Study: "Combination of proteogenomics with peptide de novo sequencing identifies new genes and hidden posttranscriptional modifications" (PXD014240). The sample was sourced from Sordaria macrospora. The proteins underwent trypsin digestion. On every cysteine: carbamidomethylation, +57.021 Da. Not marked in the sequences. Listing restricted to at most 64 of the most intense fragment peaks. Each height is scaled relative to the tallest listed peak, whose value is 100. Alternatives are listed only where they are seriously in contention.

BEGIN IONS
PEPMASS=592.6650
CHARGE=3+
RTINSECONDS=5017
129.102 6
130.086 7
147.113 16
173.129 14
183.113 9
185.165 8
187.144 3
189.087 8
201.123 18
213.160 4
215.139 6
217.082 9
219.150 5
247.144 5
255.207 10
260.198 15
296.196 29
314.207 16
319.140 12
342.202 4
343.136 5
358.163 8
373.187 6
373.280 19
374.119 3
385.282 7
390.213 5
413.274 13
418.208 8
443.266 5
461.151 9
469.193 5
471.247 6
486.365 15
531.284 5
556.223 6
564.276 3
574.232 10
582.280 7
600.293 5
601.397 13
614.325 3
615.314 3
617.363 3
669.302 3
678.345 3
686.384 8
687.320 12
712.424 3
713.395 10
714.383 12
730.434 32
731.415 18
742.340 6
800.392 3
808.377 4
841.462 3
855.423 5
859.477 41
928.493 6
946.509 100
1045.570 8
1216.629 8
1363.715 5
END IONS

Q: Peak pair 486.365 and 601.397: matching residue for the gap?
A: The spacing comes out at 115.032. That corresponds to aspartate (D), residue mass 115.027.

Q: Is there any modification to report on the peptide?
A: No modification to report.

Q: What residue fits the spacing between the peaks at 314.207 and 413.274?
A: The step is 99.067; valine (V) has residue mass 99.068 and matches it.

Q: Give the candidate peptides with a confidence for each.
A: {"VTLVFGNVSEEDILLK": "99%"}

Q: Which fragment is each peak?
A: y1-18 = 129.102 | y1-17 = 130.086 | y1 = 147.113 | a2 = 173.129 | b2-18 = 183.113 | LV-28 internal = 185.165 | y3^2+ = 187.144 | SE-28 internal = 189.087 | b2 = 201.123 | LV internal = 213.160 | TL internal = 215.139 | SE internal = 217.082 | VF-28 internal = 219.150 | VF internal = 247.144 | y2 = 260.198 | b3-18 = 296.196 | b3 = 314.207 | FGN internal = 319.140 | DIL internal = 342.202 | EDI internal = 358.163 | y3 = 373.280 | EED internal = 374.119 | a4 = 385.282 | b4 = 413.274 | VFGN internal = 418.208 | SEED internal = 461.151 | EDIL internal = 471.247 | y4 = 486.365 | y5 = 601.397 | b6 = 617.363 | y6-18 = 712.424 | b7-18 = 713.395 | b7-17 = 714.383 | y6 = 730.434 | b7 = 731.415 | y7-18 = 841.462 | y7 = 859.477 | y8-18 = 928.493 | y8 = 946.509 | y9 = 1045.570 | y12 = 1363.715